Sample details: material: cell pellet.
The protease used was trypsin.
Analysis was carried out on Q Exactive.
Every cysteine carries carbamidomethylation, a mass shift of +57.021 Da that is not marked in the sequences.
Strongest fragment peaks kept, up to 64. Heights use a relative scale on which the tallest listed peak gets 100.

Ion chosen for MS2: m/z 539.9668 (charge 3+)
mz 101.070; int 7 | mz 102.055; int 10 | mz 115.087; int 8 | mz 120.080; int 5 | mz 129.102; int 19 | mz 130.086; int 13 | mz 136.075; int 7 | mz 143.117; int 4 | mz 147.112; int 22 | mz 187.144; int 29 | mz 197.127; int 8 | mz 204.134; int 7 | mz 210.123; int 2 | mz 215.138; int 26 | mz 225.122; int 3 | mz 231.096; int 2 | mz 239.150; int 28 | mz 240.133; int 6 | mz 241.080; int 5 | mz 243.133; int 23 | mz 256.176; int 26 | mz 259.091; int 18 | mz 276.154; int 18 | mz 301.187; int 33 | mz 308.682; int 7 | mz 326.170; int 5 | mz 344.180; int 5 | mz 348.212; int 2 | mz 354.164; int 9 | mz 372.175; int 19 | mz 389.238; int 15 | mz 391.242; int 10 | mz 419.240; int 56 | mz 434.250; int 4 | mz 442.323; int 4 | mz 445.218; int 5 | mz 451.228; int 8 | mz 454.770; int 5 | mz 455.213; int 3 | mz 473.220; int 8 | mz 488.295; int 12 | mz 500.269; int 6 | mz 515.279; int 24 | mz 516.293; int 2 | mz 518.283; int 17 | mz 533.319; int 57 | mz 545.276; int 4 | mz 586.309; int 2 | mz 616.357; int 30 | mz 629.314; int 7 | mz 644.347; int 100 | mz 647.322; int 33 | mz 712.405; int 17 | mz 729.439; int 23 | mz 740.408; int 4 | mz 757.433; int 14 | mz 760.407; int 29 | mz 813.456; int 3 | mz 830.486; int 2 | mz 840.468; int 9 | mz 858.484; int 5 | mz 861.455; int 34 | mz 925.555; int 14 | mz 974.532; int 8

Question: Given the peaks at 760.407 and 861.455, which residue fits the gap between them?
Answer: The two peaks differ by 101.048; this matches threonine (T), residue mass 101.048.

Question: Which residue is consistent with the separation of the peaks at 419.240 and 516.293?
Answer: Measured gap 97.053 versus residue mass 97.053: a match to proline (P).

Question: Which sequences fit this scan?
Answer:
  VRYPQLTLEELEK, probability 0.99

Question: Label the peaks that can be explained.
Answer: y(1) at 147.112, y(2) at 276.154, y(3) at 389.238, y(4) at 518.283, y(5) at 647.322, y(6) at 760.407, y(7) at 861.455, y(8) at 974.532, b(2) at 256.176, b(3) at 419.240, b(3)++ at 210.123, b(4) at 516.293, b(5) at 644.347, b(6) at 757.433, b(7) at 858.484, y(1)-H2O at 129.102, y(1)-NH3 at 130.086, y(4)-H2O at 500.269, y(5)-H2O at 629.314, b(2)-NH3 at 239.150, b(2)-NH3++ at 120.080, b(6)-NH3 at 740.408, b(7)-H2O at 840.468, a(3) at 391.242, a(4) at 488.295, a(5) at 616.357, a(6) at 729.439, a(7) at 830.486, internal LT-CO at 187.144, internal LT-H2O at 197.127, internal LT at 215.138, internal LE-H2O at 225.122, internal EE-CO at 231.096, internal EE-H2O at 241.080, internal LE at 243.133, internal EE at 259.091, internal TLE-H2O at 326.170, internal TLE at 344.180, internal LEE-H2O at 354.164, internal LEE at 372.175, internal TLEE at 473.220, imm(Q) at 101.070, imm(E) at 102.055, imm(Y) at 136.075

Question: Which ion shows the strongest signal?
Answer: The peak at m/z 644.347 is assigned to b(5), which represents the first 5 residues (VRYPQ), charge 1+.

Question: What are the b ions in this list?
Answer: b2, b3, b4, b5, b6 and b7.

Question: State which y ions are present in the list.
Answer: y1, y2, y3, y4, y5, y6, y7 and y8.

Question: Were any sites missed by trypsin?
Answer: 1 left uncut: after R2.